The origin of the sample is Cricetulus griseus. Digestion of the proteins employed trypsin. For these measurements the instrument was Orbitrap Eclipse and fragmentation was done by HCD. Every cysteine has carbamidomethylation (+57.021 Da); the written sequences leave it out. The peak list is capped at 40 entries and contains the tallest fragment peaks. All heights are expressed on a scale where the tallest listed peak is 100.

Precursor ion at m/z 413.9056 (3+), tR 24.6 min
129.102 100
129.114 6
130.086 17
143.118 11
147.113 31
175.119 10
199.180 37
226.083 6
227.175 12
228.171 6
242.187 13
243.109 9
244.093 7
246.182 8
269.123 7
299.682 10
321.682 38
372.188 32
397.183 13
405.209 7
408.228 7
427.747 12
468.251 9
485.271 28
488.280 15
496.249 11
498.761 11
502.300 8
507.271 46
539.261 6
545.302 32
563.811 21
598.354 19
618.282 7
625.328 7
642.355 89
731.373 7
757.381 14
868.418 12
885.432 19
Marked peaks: y1-H2O at 129.102, y1-NH3 at 130.086, y1 at 147.113, a2 at 199.180, b2 at 227.175, y2-H2O at 228.171, internal LK at 242.187, internal NQ at 243.109, internal QD at 244.093, y2 at 246.182, internal PGN at 269.123, b5^2 at 299.682, y6^2 at 321.682, internal KQD at 372.188, internal PGNQ at 397.183, prec-NH3^3 at 408.228, internal LKQD at 485.271, y4 at 488.280, internal PGNQV at 496.249, y9-NH3^2 at 498.761, y9^2 at 507.271, y5 at 545.302, y10^2 at 563.811, b5 at 598.354, y6-NH3 at 625.328, y6 at 642.355, y7 at 757.381, y8-NH3 at 868.418, y8 at 885.432
Candidates:
* LLKQDPGNQVK (confidence 0.99)
PTMs: none
Monoisotopic mass: 1238.6983 Da
Precursor error: -2.7 ppm
Share of listed intensity explained: 88%
Bond coverage: 9 of 10
Measured neutral mass: 1238.695 Da
Stretches of unproven order: N8-Q9